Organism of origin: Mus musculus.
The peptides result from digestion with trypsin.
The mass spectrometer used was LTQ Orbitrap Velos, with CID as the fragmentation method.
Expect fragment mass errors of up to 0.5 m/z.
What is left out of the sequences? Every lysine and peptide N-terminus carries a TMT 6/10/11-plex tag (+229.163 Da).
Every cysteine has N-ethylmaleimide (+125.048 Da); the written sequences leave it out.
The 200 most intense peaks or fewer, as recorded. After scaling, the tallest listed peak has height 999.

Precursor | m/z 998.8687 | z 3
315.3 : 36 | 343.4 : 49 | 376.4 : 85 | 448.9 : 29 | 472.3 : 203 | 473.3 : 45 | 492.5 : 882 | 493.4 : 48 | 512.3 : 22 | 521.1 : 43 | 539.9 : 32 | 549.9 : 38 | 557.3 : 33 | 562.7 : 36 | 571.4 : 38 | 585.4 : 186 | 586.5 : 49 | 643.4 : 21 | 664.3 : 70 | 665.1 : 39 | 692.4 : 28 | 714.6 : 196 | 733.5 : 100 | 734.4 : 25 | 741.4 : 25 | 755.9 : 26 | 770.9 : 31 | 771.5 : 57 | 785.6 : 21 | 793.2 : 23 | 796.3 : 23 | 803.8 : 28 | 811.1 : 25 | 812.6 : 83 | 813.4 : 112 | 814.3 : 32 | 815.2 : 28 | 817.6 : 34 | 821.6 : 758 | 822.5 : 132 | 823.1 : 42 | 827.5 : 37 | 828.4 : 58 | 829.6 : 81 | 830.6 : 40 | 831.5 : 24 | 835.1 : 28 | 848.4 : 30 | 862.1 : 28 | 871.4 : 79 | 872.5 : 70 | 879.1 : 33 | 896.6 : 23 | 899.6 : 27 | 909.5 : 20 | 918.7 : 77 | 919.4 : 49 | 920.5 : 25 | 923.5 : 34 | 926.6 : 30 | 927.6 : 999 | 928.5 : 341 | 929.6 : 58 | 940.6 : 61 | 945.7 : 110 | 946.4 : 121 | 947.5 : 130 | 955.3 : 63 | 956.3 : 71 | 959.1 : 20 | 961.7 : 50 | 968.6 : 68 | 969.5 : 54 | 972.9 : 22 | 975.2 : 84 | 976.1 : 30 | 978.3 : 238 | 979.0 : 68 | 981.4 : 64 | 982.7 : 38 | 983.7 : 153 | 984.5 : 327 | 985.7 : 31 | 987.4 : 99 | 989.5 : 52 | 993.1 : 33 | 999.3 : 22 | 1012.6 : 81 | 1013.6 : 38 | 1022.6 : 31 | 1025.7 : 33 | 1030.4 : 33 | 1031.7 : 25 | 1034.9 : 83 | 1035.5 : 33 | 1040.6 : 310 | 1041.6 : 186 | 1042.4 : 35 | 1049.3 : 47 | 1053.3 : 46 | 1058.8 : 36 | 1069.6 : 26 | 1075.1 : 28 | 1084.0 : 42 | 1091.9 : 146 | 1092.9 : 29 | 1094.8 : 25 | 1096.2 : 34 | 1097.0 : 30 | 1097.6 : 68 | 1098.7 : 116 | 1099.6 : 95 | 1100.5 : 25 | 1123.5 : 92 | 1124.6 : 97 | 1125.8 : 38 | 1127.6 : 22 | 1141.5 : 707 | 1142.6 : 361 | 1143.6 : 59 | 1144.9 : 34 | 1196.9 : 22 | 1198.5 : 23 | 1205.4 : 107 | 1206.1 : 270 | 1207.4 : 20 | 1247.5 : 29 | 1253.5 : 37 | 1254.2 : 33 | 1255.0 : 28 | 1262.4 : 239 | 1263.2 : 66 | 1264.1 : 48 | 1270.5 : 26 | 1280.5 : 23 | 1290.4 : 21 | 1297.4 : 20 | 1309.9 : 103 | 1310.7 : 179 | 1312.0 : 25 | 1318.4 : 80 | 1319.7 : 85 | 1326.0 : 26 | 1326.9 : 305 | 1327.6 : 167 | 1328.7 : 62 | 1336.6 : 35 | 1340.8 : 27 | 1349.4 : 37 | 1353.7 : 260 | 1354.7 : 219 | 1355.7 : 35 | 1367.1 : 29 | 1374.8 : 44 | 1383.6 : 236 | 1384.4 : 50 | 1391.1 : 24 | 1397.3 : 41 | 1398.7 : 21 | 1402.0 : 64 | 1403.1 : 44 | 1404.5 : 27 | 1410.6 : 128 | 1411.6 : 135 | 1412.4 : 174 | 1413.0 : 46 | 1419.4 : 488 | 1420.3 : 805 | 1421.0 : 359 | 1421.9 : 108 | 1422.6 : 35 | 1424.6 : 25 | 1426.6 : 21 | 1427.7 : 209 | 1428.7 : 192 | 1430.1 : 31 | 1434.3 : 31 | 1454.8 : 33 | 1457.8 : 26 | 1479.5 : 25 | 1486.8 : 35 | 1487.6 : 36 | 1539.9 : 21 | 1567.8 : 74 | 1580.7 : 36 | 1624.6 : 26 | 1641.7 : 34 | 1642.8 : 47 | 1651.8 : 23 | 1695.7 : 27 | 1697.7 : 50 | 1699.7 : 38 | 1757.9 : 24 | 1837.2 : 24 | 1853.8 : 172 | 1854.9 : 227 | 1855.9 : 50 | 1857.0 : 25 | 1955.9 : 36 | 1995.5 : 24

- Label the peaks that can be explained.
  376.4: y1 +K, 733.5: y2 +K, 896.6: y3 +Y, 983.7: y4 +S, 492.5: y4^2+, 1098.7: y5 +D, 1427.7: y7 +TC, 714.6: y7^2+, 821.6: y9^2+ +TL, 1853.8: y11 +PD, 978.3: y12^2+ +T, 1034.9: y13^2+ +L, 1091.9: y14^2+ +N, 1205.4: y15^2+ +C, 1262.4: y16^2+ +I, 343.4: b1 +L, 472.3: b2 +E, 585.4: b3 +I, 813.4: b4 +C, 1040.6: b6 +NL, 1141.5: b7 +T, 1353.7: b9 +PD, 1454.8: b10 +T, 1567.8: b11 +L, 812.6: y9-H2O^2+, 1124.6: b7-NH3, 315.3: a1, 1012.6: a6, 927.6: b5 or y11^2+, 1326.9: y6 or y17^2+, 473.3: b2 isotope, 586.5: b3 isotope, 734.4: y2 isotope, 814.3: b4 isotope, 1041.6: b6 isotope, 1099.6: y5 isotope, 1125.8: b7-NH3 isotope, 1142.6: b7 isotope, 1354.7: b9 isotope, 1428.7: y7 isotope, 1854.9: y11 isotope

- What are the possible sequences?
  LEICNLTPDTLTCDSYKK [very strong, 99%]